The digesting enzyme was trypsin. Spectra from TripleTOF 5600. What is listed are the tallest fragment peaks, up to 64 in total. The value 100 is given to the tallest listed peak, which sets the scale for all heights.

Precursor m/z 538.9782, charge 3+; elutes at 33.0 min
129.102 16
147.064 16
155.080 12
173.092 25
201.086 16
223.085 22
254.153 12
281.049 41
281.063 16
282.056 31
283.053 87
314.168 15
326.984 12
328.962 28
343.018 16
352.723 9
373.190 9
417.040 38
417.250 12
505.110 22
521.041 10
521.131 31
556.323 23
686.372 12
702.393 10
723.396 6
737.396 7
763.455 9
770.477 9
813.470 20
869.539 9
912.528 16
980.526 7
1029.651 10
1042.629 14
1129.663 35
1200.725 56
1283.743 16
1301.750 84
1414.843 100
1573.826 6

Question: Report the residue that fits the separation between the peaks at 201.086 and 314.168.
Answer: With a residue mass of 113.084, leucine or isoleucine (L/I) matches the gap of 113.082.

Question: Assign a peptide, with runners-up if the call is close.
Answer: AEITASLVKELRER (prob. 0.99)

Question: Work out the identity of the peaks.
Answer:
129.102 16 ?
147.064 16 ?
155.080 12 ?
173.092 25 a2
201.086 16 b2
223.085 22 ?
254.153 12 ?
281.049 41 ?
281.063 16 ?
282.056 31 ?
283.053 87 ?
314.168 15 b3
326.984 12 ?
328.962 28 ?
343.018 16 ?
352.723 9 ?
373.190 9 ?
417.040 38 ?
417.250 12 ?
505.110 22 ?
521.041 10 ?
521.131 31 ?
556.323 23 y4-17
686.372 12 b7
702.393 10 y5
723.396 6 ?
737.396 7 ?
763.455 9 ?
770.477 9 ?
813.470 20 y6-17
869.539 9 ?
912.528 16 y7-17
980.526 7 ?
1029.651 10 ?
1042.629 14 y8
1129.663 35 y9
1200.725 56 y10
1283.743 16 y11-18
1301.750 84 y11
1414.843 100 y12
1573.826 6 ?